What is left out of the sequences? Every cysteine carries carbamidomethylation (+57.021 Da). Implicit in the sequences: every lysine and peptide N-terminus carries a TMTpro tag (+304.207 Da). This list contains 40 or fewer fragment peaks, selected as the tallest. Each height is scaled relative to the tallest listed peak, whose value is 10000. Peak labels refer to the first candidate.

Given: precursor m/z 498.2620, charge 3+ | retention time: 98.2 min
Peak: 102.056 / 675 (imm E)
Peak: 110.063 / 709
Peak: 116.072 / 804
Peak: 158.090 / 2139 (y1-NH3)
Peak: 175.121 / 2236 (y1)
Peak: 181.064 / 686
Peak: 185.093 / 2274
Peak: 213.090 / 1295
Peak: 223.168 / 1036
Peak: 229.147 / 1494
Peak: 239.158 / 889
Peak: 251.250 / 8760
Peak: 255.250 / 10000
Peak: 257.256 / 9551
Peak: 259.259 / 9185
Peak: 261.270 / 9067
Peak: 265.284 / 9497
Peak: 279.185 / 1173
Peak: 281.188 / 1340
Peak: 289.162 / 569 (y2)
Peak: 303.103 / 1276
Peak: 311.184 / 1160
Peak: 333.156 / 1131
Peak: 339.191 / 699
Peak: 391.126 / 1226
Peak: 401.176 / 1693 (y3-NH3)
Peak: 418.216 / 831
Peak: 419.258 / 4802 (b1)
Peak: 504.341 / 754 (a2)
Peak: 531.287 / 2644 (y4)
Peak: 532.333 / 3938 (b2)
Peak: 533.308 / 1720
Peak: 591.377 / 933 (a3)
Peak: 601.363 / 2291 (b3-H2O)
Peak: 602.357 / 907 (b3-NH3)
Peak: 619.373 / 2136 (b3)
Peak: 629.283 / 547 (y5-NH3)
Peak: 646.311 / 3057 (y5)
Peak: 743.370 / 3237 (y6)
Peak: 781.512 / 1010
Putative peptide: NLSMPDLENR (firm, 99%)
Modified residues: only the fixed ones; Error: -2.3 ppm; Intensity explained: 30%; Cleavages seen: 8 of 9; Order not fixed by the main ion series: L7-E8

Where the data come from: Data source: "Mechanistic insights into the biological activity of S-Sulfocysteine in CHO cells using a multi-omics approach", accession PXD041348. The sample was sourced from Cricetulus griseus. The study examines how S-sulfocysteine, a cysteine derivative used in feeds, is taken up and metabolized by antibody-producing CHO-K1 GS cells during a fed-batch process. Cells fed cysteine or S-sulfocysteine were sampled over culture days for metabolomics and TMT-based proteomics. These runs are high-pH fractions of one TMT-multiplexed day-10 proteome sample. Conditions of this sample: run type: fraction series; strain: CHO-K1 GS; material: cells; extract: tryptic peptides, high pH reversed-phase fraction; fraction: fraction 2. Digestion enzyme: trypsin. What were the spectra measured on? timsTOF Pro.